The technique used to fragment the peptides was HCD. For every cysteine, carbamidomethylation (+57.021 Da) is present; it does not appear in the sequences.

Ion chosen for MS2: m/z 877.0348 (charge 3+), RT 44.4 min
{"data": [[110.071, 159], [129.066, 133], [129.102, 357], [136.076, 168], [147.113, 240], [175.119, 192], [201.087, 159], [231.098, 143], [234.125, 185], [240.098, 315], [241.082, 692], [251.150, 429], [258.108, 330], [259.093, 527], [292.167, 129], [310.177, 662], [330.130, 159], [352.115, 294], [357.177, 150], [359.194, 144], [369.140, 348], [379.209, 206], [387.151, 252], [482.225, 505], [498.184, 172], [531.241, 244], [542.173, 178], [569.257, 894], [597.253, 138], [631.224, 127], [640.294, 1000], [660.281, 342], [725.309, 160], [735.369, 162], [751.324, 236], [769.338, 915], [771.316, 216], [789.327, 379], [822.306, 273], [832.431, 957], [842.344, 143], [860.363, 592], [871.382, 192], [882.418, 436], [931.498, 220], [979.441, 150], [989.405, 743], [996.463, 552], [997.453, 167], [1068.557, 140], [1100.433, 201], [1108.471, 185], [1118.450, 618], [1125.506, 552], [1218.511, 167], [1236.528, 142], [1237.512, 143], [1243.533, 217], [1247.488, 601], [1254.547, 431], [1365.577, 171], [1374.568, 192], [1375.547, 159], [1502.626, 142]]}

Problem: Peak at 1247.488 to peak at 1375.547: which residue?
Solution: They sit 128.059 apart, and that matches glutamine (Q) (residue mass 128.059).

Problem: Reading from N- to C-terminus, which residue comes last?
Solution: Lysine, written K.

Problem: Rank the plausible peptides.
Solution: KTEGDEEAEEEQEENLEASGDYK, probability 99%

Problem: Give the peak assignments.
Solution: 129.102 [y1-H2O], 136.076 [imm. Y], 147.113 [y1], 201.087 [EA internal], 231.098 [TE internal], 240.098 [EQ-H2O internal], 241.082 [EE-H2O internal], 258.108 [EQ internal], 259.093 [EE internal], 292.167 [y2-H2O], 310.177 [y2], 330.130 [EEA internal], 357.177 [ENL internal], 359.194 [b3], 369.140 [EEQ-H2O internal], 387.151 [EEQ internal], 482.225 [y4], 531.241 [b5], 569.257 [y5], 640.294 [y6], 660.281 [b6], 751.324 [y7-H2O], 769.338 [y7], 771.316 [b7-H2O], 789.327 [b7], 860.363 [b8], 882.418 [y8], 979.441 [y9-NH3], 989.405 [b9], 996.463 [y9], 1100.433 [b10-H2O], 1108.471 [y10-NH3], 1118.450 [b10], 1125.506 [y10], 1236.528 [y11-H2O], 1237.512 [y11-NH3], 1247.488 [b11], 1254.547 [y11], 1365.577 [y12-NH3], 1375.547 [b12]

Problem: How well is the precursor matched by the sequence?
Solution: The calculated m/z equals 877.0351; accordingly, the error equals -0.3 ppm.